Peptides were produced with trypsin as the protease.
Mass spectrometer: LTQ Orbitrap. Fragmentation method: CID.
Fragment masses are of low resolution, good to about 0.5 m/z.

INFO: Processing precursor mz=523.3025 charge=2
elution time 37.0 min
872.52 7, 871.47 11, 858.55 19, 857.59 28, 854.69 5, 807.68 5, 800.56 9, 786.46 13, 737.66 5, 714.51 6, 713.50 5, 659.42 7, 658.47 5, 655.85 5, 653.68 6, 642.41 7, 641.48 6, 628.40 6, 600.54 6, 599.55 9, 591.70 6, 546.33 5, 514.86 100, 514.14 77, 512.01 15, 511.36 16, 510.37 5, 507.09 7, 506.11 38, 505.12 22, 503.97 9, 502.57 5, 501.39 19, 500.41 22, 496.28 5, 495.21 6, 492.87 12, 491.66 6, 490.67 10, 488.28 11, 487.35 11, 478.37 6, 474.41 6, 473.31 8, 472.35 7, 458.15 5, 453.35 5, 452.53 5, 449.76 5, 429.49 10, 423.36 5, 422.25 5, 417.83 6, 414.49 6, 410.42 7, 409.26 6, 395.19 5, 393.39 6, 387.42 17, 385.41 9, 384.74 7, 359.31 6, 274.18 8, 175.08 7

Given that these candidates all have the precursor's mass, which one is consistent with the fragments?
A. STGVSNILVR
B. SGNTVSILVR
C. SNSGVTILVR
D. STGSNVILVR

(D)
b and y ion matches: 10 for A, 7 for B, 7 for C and 12 for D.

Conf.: secure
Peak annotations: 175.08 y1, 274.18 y2, 387.42 y3, 429.49 y8^2, 500.41 y4, 514.14 parent-18^2, 546.33 b6, 599.55 y5, 641.48 b7-18, 642.41 b7-17, 659.42 b7, 713.50 y6, 800.56 y7, 857.59 y8, 858.55 y8 isotope, 871.47 b9, 872.52 b9 isotope